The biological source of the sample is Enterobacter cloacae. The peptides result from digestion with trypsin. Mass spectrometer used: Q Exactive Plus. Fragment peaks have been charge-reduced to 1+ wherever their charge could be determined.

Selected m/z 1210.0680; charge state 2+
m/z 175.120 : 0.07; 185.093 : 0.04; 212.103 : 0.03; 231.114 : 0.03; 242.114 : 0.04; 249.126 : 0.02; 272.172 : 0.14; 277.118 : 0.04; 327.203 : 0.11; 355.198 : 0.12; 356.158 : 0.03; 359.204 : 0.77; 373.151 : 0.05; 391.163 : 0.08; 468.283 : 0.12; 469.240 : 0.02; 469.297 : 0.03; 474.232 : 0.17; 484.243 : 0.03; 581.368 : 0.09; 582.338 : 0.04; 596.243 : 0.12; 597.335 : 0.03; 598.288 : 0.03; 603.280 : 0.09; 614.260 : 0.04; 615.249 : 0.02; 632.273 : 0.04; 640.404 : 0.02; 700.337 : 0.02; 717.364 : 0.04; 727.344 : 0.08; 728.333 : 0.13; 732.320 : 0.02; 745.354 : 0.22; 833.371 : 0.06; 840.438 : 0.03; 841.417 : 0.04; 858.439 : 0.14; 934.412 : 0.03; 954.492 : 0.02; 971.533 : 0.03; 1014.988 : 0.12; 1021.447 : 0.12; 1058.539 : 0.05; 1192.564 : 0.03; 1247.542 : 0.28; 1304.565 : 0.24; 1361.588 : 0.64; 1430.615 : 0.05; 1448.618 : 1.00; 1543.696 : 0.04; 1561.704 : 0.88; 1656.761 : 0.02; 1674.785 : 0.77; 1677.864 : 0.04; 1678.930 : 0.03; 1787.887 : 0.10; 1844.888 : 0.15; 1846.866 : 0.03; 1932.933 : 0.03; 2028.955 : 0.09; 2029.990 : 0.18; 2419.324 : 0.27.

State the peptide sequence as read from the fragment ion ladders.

From precursor m/z 1210.0680 and charge 2+, the neutral mass comes to 2418.121 Da.

Series: y; read from: C-terminus; start: water plus a proton (19.018):
y1 175.120: +156.102 = R
y2 272.172: +97.052 = P
y3 359.204: +87.032 = S
y4 474.232: +115.028 = possibly D
y5 603.280: +129.048 = E
y6 732.320: +129.040 = E
y7 833.371: +101.051 = T
y8 934.412: +101.041 = T
y9 1021.447: +87.035 = S
y11 1247.542: +226.095 = perhaps E + P (order unknown)
y12 1304.565: +57.023 = G
y13 1361.588: +57.023 = G
y14 1448.618: +87.030 = S
y15 1561.704: +113.086 = L/I
y16 1674.785: +113.081 = L/I
y17 1787.887: +113.102 = L/I
Intact peptide (MH+) less the final y ion: 631.24 = a gap, not read here

b-ion series, N-terminus onward, starting at 1.007 (a proton):
b2 277.118: +276.111 = perhaps E + F (order unknown)
b3 391.163: +114.045 = N
b 632.273: +241.110 = a gap, not read here
b 745.354: +113.081 = L/I
b 858.439: +113.085 = L/I
b 971.533: +113.094 = L/I

That gives <gap 276.111>N<gap 241.110>LLLSGG<gap 226.095>STTEE<gap 115.028>SPR; these steps do not settle the rest. Read L as L or I.

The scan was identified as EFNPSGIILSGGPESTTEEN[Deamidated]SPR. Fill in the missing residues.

- EF: calculated 276.111, observed 276.111
- PSG: calculated 241.106, observed 241.110
- PE: calculated 226.095, observed 226.095
- N[Deamidated]: calculated 115.027, observed 115.028
Total: 2418.119 Da calculated, 2418.121 Da from the precursor.

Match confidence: 0.99
Fragment assignments: 175.120 -> y1, 185.093 -> int(PS), 212.103 -> int(NP), 242.114 -> int(PSG), 249.126 -> a2, 272.172 -> y2, 277.118 -> b2, 355.198 -> int(PSGI), 356.158 -> int(NPSG), 359.204 -> y3, 373.151 -> b3-H2O, 391.163 -> b3, 468.283 -> int(PSGII), 474.232 -> y4, 581.368 -> int(PSGIIL), 603.280 -> y5, 614.260 -> b6-H2O, 615.249 -> b6-NH3, 632.273 -> b6, 727.344 -> b7-H2O, 728.333 -> b7-NH3, 732.320 -> y6, 745.354 -> b7, 833.371 -> y7, 841.417 -> b8-NH3, 858.439 -> b8, 934.412 -> y8, 954.492 -> b9-NH3, 971.533 -> b9, 1014.988 -> y20++, 1021.447 -> y9, 1247.542 -> y11, 1304.565 -> y12, 1361.588 -> y13, 1430.615 -> y14-H2O, 1448.618 -> y14, 1543.696 -> y15-H2O, 1561.704 -> y15, 1656.761 -> y16-H2O, 1674.785 -> y16, 1787.887 -> y17, 1844.888 -> y18